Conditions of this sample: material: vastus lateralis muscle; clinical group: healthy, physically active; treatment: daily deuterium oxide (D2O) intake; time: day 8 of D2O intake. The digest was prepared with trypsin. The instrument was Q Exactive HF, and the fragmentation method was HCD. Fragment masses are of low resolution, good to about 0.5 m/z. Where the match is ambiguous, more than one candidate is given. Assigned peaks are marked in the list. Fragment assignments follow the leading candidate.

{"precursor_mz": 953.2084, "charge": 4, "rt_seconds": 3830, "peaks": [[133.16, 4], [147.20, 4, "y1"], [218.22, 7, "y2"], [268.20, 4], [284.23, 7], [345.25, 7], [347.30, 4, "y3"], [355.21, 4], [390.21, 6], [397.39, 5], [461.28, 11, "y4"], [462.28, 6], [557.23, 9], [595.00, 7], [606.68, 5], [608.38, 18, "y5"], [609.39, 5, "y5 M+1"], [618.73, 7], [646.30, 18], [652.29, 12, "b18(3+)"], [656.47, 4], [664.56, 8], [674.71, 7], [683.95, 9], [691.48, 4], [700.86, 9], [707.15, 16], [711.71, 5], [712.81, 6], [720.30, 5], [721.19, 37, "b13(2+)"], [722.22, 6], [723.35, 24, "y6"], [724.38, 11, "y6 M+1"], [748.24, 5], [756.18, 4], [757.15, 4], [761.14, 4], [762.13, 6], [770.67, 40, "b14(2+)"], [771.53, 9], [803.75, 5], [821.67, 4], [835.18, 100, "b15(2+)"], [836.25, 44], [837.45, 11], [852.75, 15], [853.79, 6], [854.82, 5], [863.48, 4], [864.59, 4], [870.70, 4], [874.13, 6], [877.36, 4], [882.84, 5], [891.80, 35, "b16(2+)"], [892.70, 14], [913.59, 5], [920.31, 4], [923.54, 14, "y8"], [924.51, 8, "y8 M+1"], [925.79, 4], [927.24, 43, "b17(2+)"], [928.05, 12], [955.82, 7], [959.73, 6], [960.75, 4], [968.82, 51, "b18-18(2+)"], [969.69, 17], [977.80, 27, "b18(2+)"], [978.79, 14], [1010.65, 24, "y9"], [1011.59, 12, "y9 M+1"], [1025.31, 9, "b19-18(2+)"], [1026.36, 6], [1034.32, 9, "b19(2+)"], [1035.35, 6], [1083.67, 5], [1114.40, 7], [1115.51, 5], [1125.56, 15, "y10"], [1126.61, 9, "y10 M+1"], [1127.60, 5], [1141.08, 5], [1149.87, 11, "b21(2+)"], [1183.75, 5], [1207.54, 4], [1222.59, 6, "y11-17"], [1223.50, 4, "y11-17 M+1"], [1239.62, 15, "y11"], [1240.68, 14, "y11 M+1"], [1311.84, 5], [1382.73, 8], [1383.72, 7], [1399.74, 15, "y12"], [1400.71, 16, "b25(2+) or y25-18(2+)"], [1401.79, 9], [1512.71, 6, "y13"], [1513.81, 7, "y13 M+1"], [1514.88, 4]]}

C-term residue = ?
Lysine (K).

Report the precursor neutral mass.
The expression (m/z − 1.00728) × 4 evaluates to 3808.804 Da.

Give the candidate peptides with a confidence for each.
1. NDKPVRPGQYDGLVELATIC(cam)ALC(cam)NDSSLDFNEAK 0.99

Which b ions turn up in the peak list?
b13, b14, b15, b16, b17, b18, b19 and b21.

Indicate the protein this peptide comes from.
Sarcoplasmic/endoplasmic reticulum calcium ATPase 1 (ATP2A1, O14983), residues 398 to 431.

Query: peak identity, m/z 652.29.
m/z: 652.29 | Ion: b18(3+) | Description: the first 18 residues (NDKPVRPGQYDGLVELAT), charge 3+